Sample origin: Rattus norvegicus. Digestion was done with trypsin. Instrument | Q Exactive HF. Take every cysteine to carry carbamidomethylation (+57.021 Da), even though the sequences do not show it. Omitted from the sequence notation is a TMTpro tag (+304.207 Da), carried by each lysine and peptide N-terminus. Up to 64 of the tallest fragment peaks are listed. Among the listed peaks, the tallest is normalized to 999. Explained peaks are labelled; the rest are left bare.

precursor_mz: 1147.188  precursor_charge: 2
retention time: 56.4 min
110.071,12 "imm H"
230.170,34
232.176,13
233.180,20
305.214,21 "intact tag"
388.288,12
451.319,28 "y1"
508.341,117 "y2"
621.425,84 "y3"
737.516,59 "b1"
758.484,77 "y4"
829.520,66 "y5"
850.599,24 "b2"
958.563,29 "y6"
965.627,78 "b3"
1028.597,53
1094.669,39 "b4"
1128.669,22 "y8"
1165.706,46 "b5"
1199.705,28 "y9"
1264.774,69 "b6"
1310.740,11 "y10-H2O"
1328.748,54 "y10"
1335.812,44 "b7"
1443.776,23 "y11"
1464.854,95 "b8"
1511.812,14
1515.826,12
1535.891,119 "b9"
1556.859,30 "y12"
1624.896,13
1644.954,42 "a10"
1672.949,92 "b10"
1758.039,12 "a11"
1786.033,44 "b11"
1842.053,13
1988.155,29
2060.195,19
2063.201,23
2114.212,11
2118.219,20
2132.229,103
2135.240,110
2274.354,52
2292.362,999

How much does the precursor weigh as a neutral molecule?
2292.361 Da, calculated as (m/z − 1.00728) × 2.

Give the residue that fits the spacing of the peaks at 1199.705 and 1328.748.
A residue mass of 129.043, that of glutamate (E), matches the observed gap of 129.043.

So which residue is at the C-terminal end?
That is lysine (K).

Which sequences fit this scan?
KLDEAVAEAHLGK
Confidence in the match: 99%